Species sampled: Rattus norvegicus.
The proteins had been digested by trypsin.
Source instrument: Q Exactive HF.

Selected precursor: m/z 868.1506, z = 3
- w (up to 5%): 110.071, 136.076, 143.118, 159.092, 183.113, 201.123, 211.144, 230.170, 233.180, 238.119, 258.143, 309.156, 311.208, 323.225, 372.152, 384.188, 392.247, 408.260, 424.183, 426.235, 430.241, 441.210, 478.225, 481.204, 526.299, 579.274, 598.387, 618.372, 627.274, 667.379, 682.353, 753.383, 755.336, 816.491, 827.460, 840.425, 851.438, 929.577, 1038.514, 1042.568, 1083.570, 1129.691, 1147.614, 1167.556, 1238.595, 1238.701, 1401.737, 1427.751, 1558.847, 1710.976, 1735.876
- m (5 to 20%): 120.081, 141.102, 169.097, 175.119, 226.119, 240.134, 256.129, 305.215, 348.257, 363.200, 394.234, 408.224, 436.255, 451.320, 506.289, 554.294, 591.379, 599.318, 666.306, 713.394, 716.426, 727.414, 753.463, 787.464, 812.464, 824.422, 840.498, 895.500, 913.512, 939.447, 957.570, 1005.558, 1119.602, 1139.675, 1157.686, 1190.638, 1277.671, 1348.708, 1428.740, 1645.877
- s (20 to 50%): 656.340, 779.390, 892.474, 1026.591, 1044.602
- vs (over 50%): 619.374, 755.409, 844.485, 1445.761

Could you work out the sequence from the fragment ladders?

The precursor ion at m/z 868.1506 carries charge 3+, so its neutral mass is 2601.430 Da.

The y series is read from the C-terminus and starts from water plus a proton (19.018):
y1 175.119: +156.101 = R
y3 363.200: +188.081 = a gap that fits G + M, or S + T (order open)
y4 478.225: +115.025 = D
y5 579.274: +101.049 = T
y6 666.306: +87.032 = S
y7 779.390: +113.084 = L/I
y8 892.474: +113.084 = L/I
y9 1005.558: +113.084 = L/I
y10 1119.602: +114.044 = N
y11 1190.638: +71.036 = A
y12 1277.671: +87.033 = S
y13 1348.708: +71.037 = A
y14 1445.761: +97.053 = P
y15 1558.847: +113.086 = L/I
y16 1645.877: +87.030 = S
Gap between the last y ion and the whole peptide (MH+): 956.56 = a gap of unknown composition

Reading the b ions from the N-terminus, with a proton (1.007) as the start:
b1 392.247: +391.240 = S with the terminal +304.21
b2 506.289: +114.042 = N
b3 619.374: +113.085 = L/I
b4 716.426: +97.052 = P
b5 787.464: +71.038 = A
b6 844.485: +57.021 = G
b7 957.570: +113.085 = L/I
b8 1044.602: +87.032 = S
b9 1157.686: +113.084 = L/I
b(n) 1710.976: +553.290 = a gap of unknown composition

That gives (tmtpro)-SNLPAGLSLPASANLLLSTD{188.081}R; these steps do not settle the rest. L stands for leucine or isoleucine, which have the same mass.

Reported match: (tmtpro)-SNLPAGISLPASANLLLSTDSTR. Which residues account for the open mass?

The gap of 188.081 is ST, calculated 188.080.
The whole peptide comes to 2601.430 Da, against 2601.430 measured.

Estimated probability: 99%
Fragment annotation:
internal PA-CO	141.102
internal PA	169.097
y1	175.119
internal IS-H2O	183.113
internal IS	201.123
internal LP	211.144
internal PAG	226.119
internal PAS-H2O	238.119
internal GIS-H2O	240.134
internal PAS	256.129
internal GIS	258.143
whole tag	305.215
y3	363.200
b1	392.247
internal PAGIS	426.235
internal PASAN	441.210
y4	478.225
b2	506.289
internal PASANL	554.294
y5	579.274
a3	591.379
b3	619.374
y6	666.306
b4	716.426
y7	779.390
b5	787.464
a6	816.491
b6-NH3	827.460
b6	844.485
y8	892.474
a7	929.577
b7	957.570
y9	1005.558
b8-H2O	1026.591
b8	1044.602
y10	1119.602
a9	1129.691
b9-H2O	1139.675
b9	1157.686
y11	1190.638
y12	1277.671
y13	1348.708
y14-H2O	1427.751
y14-NH3	1428.740
y14	1445.761
y15	1558.847
y16	1645.877
b15	1710.976